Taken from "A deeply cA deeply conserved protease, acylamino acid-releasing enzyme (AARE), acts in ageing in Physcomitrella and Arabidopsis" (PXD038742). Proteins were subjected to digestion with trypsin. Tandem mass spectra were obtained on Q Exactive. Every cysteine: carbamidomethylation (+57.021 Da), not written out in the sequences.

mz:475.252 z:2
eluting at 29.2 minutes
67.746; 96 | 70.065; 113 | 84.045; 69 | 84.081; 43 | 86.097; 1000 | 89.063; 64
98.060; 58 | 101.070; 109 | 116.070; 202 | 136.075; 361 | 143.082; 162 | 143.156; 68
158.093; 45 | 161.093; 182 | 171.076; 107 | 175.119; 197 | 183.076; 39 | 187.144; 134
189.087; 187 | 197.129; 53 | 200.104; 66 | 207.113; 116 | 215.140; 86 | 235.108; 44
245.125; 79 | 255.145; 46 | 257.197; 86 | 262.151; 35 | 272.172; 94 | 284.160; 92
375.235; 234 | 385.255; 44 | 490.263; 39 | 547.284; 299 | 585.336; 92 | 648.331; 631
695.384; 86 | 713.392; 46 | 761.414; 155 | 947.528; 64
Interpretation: STITGDLSR, firm
Calculated mass: 948.4876 Da
Intensity explained: 62%
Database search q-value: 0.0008
Protein: NAD(P)-binding domain-containing protein (LOC112277312, A0A2K1IDM6)
Protein positions: 282-290
Stretches of unproven order: S1-T2
Fragment ions: 86.097 [imm. L/I] | 158.093 [y1-NH3] | 161.093 [a2] | 171.076 [b2-H2O] | 175.119 [y1] | 187.144 [int. TI-CO] | 189.087 [b2] | 197.129 [int. TI-H2O] | 215.140 [int. TI] | 245.125 [y2-NH3] | 262.151 [y2] | 284.160 [b3-H2O] | 375.235 [y3] | 490.263 [y4] | 547.284 [y5] | 648.331 [y6] | 761.414 [y7]